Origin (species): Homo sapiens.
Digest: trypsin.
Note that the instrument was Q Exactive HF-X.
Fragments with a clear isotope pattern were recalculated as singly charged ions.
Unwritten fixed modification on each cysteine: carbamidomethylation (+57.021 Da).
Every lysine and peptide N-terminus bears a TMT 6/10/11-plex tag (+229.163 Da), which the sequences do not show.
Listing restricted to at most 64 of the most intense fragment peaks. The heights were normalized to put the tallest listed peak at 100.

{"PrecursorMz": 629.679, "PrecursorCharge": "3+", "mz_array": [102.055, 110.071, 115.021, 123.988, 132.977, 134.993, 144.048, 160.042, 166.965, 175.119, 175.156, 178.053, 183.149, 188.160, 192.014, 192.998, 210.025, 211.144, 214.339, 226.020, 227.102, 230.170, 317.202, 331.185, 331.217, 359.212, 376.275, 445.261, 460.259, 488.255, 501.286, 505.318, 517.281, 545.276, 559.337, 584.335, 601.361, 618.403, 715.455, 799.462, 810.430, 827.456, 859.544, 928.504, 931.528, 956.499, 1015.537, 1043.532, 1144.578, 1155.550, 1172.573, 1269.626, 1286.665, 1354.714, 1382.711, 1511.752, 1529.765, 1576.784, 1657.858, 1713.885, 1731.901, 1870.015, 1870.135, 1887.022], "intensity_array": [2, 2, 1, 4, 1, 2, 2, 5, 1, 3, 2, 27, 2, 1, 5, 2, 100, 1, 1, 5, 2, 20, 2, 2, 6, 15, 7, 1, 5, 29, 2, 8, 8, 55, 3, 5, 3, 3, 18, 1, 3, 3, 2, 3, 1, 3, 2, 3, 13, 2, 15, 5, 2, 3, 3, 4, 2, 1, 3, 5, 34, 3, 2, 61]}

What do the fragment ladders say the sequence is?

Charge 3+ and m/z 629.679 put the neutral mass of the precursor at 1886.015 Da.

Here is the y series, read from the C-terminus and starting from water plus a proton (19.018):
y1 376.275: +357.257 = K(+229.16)
y2 505.318: +129.043 = E
y3 618.403: +113.085 = L/I
y4 715.455: +97.052 = P
y6 931.528: +216.073 = a gap that fits D + T, or E + S (order open)
y 1286.665: +355.137 = an unread stretch
Interval from the last y ion to the full peptide (MH+): 600.36 = an unread stretch

b ions: N-terminus first, starting mass one proton (1.007):
b1 317.202: +316.195 = S with the terminal +229.16
b2 445.261: +128.059 = Q
b3 601.361: +156.100 = R
b5 827.456: +226.095 = a gap that fits E + P (order open)
b6 956.499: +129.043 = E
b7 1043.532: +87.033 = S
b8 1172.573: +129.041 = E
b9 1269.626: +97.053 = P
b10 1382.711: +113.085 = L/I
b11 1511.752: +129.041 = E
(MH+ - H2O) less the final b ion: 357.26 = K(+229.16)

Partial sequence: SQR[226.095 Da]ESEPLEK. Leu and Ile weigh the same, so both are written L.

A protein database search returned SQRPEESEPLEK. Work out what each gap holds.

226.095: PE, 226.095 by calculation
Calculated mass 1886.015 Da; observed 1886.015 Da.

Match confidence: very strong, 99%
Fragment ions:
102.055	immonium E
230.170	tag ion
317.202	b1
376.275	y1
445.261	b2
505.318	y2
584.335	b3-NH3
601.361	b3
618.403	y3
715.455	y4
799.462	a5
810.430	b5-NH3
827.456	b5
928.504	a6
931.528	y6
956.499	b6
1015.537	a7
1043.532	b7
1144.578	a8
1155.550	b8-NH3
1172.573	b8
1269.626	b9
1286.665	y9
1354.714	a10
1382.711	b10
1511.752	b11
1887.022	precursor